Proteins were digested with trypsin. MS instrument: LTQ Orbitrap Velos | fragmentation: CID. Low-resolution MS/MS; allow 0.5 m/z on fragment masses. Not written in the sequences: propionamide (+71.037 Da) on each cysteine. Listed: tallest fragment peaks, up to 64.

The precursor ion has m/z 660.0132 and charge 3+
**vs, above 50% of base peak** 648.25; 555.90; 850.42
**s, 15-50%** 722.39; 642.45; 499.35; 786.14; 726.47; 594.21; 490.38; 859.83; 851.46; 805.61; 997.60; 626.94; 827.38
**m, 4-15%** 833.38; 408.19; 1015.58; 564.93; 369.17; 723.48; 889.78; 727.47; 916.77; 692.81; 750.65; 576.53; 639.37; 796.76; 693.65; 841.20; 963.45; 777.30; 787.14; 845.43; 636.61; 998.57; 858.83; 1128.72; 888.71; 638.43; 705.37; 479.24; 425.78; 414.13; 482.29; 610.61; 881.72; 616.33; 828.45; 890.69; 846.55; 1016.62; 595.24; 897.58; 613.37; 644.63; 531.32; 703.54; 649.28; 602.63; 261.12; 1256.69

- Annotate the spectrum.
  y2 = 261.12, b4 = 369.17, y3 = 408.19, y7^2+ = 425.78, y4 = 479.24, y8^2+ = 482.29, b10-H2O^2+ = 499.35, b11-H2O^2+ = 555.90, b11^2+ = 564.93, y10^2+ = 576.53, y5 = 594.21, b6 = 613.37, y11^2+ = 626.94, b13^2+ = 692.81, y6-NH3 = 705.37, y6 = 722.39, y6 M+1 = 723.48, b7 = 726.47, b7 M+1 = 727.47, b14^2+ = 750.65, b15^2+ = 786.14, y14^2+ = 805.61, b8 = 827.38, b8 M+1 = 828.45, y7-NH3 = 833.38, y15^2+ = 841.20, y7 = 850.42, y7 M+1 = 851.46, b16^2+ = 859.83, y16^2+ = 897.58, b17^2+ = 916.77, y8 = 963.45, b10 = 1015.58, b10 M+1 = 1016.62, b11 = 1128.72, b12 = 1256.69

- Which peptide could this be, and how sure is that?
  SPLAPFITSTLQQDAFNK (99%)

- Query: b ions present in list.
  b4, b6, b7, b8, b10, b11, b12, b13, b14, b15, b16 and b17.

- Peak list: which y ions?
  y2, y3, y4, y5, y6, y7, y8, y10, y11, y14, y15 and y16.

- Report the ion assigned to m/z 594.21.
  Ion y5 is the peak at m/z 594.21: the last 5 residues (DAFNK), charge 1+.